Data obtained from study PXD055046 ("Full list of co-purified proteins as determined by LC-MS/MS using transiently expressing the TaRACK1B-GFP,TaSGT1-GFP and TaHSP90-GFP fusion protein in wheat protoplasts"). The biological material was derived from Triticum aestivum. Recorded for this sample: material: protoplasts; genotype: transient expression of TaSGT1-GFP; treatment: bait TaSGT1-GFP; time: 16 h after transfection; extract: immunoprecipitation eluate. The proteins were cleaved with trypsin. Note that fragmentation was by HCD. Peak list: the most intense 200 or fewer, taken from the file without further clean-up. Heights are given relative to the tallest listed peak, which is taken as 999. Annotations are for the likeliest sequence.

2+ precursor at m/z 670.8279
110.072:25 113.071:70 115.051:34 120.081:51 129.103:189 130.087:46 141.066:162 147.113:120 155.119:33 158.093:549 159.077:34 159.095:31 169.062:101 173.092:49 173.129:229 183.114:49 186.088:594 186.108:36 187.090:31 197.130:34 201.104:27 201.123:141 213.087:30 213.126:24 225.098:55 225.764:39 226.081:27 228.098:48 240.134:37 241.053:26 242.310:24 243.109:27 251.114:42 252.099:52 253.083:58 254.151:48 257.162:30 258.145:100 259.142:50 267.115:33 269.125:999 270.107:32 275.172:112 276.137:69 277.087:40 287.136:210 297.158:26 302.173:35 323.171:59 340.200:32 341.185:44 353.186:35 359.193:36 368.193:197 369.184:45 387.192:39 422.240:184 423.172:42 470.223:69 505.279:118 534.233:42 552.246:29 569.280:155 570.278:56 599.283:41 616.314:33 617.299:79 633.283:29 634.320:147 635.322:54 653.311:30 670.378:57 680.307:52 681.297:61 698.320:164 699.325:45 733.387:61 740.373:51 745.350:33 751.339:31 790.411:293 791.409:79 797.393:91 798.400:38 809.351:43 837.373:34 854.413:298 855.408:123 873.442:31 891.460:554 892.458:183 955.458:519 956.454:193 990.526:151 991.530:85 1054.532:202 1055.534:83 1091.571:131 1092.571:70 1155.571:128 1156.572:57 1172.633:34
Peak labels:
- 269.125: b3-H2O
- 186.088: b2
- 891.460: y8-CH4SO
- 158.093: a2
- 955.458: y8
- 854.413: y7
- 790.411: y7-CH4SO
- 173.129: int(TV-CO)
- 287.136: b3
- 1054.532: y9
- 368.193: b4-H2O
- 956.454: y8 13C
- 129.103: y1-H2O
- 422.240: y3
- 892.458: y8-CH4SO 13C
- 698.320: y5
- 141.066: int(TG-H2O)
- 569.280: y4
- 990.526: y9-CH4SO
- 634.320: y5-CH4SO
- 201.123: int(TV)
- 1091.571: y10-CH4SO
- 1155.571: y10
- 147.113: y1
- 505.279: y4-CH4SO
- 275.172: y2
- 169.062: b2-NH3
- 258.145: y2-NH3
- 797.393: y6
- 991.530: y9-CH4SO 13C
- 1055.534: y9 13C
- 791.409: y7-CH4SO 13C
- 1092.571: y10-CH4SO 13C
- 470.223: b5-NH3
- 276.137: int(FQ)
- 733.387: y6-CH4SO
- 681.297: y5-NH3
- 1156.572: y10 13C
- 570.278: y4 13C
- 635.322: y5-CH4SO 13C
- 680.307: y5-H2O
- 120.081: imm(F)
- 259.142: a3
- 173.092: int(AT)
- 183.114: int(TV-H2O)
- 130.087: y1-NH3
- 699.325: y5 13C
- 423.172: int(M(ox)FQ)
- 277.087: int(EM(ox))
- 798.400: y6 13C
- 359.193: int(TVTG)
- 302.173: int(TVT)
- 159.077: int(TG)
- 837.373: y7-NH3
- 270.107: b3-NH3
- 187.090: b2 13C
- 159.095: a2 13C
- 257.162: y2-H2O
- 552.246: y4-NH3
Peptide call: NATVTGVEM(ox)FQK
Confidence in the match: 0.99
Formula: C57H93N15O20S | Mass error: -2.2 ppm | Cleavages seen: 10 of 11 | Observed mass: 1339.641 Da